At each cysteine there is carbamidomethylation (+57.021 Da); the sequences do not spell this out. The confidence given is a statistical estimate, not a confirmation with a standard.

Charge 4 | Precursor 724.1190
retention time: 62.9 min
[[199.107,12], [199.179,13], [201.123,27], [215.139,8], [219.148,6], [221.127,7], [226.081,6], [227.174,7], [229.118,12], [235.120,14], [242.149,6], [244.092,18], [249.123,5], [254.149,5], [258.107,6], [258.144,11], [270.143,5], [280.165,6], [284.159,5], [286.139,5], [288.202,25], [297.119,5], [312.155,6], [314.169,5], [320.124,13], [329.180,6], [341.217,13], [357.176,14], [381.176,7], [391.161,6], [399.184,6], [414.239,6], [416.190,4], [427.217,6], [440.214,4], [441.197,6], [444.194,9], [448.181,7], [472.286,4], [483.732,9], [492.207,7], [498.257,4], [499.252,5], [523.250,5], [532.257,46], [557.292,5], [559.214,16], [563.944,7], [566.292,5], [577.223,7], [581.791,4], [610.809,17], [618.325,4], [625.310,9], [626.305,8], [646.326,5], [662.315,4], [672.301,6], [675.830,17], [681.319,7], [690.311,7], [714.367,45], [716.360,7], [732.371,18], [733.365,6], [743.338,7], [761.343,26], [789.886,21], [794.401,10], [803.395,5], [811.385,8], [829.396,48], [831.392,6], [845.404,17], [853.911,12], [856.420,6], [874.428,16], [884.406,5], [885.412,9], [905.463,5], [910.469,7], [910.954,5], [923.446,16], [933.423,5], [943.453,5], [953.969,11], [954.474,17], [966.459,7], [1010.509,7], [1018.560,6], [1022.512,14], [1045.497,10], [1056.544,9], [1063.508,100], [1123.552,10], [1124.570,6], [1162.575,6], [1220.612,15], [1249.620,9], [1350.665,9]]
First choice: AIEGAGFDIISIQDITSVPHN(deam)GCRPPK
Reliability: 0.99
PTMs: deamidation on N21
Molecular formula: C126H201N35O41S
Calculated mass: 2892.4440 Da
Intensity explained: 62%
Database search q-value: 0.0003
From protein: Small ribosomal subunit protein uS11c (rps11, A0T0J9)
Location: 100-126
Order taken from the database: A1-E3, G4-G6, C23-R24, P25-K27
Annotated peaks: 199.18: II-28 internal, 201.12: IS internal, 215.14: IT internal, 227.17: II internal, 229.12: DI internal, 235.12: PH internal, 242.15: IQ internal, 244.09: QD internal, 258.11: EGA internal, 284.16: SVP internal, 314.17: b3, 320.12: GFD internal, 329.18: y5^2, 341.22: y3, 357.18: IQD internal, 391.16: AGFD internal, 483.73: y8^2, 499.25: b6, 532.26: y9^2, 581.79: y10^2, 618.33: a7, 625.31: y11^2, 646.33: b7, 675.83: y12^2, 714.37: y6, 732.37: y13^2, 743.34: b8-18, 761.34: b8, 789.89: y14^2, 829.40: y7, 845.40: y15-17^2, 853.91: y15^2, 856.42: b9-18, 874.43: b9, 910.47: y16^2, 953.97: y17^2, 954.47: y17^2 M+1, 966.46: y8, 1010.51: y18^2, 1056.54: b11-18, 1063.51: y9, 1124.57: y20^2, 1162.58: y10, 1249.62: y11, 1350.67: y12

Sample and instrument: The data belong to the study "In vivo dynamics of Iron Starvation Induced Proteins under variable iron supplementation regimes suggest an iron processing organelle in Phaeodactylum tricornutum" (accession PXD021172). Organism(s): Phaeodactylum tricornutum. Proteolysis: trypsin. Acquisition instrument: Q Exactive Plus.